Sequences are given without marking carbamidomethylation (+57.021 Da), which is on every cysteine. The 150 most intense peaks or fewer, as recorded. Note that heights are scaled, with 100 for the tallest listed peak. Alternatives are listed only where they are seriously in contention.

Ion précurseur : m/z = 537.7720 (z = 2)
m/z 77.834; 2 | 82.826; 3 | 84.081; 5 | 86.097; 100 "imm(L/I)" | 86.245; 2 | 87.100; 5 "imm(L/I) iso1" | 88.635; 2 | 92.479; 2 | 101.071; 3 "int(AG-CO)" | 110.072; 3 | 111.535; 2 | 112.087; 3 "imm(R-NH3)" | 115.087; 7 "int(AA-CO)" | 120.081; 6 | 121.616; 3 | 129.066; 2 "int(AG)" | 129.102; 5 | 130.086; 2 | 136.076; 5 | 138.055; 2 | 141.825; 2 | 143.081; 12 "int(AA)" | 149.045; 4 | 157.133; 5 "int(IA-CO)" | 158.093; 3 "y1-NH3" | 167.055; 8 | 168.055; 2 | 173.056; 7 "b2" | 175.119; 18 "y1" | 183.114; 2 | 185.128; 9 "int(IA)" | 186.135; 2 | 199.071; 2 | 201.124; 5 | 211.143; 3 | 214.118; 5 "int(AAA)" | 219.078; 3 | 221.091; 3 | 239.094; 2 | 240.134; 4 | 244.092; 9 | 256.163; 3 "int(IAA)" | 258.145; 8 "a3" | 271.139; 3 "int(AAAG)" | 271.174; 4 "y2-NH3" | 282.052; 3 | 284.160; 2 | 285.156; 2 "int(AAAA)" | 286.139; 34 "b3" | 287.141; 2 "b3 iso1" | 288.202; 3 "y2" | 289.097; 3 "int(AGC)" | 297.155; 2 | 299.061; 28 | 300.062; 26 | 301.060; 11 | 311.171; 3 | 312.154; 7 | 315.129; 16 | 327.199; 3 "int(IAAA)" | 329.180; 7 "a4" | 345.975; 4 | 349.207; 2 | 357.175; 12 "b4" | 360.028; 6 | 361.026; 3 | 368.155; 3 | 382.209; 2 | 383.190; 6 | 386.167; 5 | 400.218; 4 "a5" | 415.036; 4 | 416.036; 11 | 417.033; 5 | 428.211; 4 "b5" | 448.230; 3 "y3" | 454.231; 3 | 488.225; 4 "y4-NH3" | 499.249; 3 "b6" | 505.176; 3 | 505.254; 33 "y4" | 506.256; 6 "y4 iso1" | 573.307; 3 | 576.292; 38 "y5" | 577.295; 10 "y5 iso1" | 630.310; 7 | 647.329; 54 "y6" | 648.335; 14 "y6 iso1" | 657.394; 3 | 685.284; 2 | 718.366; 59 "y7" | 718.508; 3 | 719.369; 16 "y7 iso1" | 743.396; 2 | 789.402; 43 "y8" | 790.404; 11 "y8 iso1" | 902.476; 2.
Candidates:
1) GDIAAAAGCLR, 99%
Error: +0.6 ppm
Intensity explained: 67%
Cleavages seen: 9 of 10
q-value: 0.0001
Taxon: Aspergillus brasiliensis
Observed mass: 1073.529 Da
Order taken from the database: G1-D2

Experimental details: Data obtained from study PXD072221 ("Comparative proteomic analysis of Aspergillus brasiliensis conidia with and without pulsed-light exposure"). Taxon: Aspergillus brasiliensis CBS 101740. Proteins briefly migrated in SDS-PAGE, excised as a single band, cysteines alkylated, trypsin digested; label-free LC-MS/MS on a Q Exactive HF. Experimental condition: strain: CBS 101740; material: conidia; treatment: untreated control; dose: 0 J/cm2. Cleavage enzyme: trypsin. MS used: Q Exactive HF.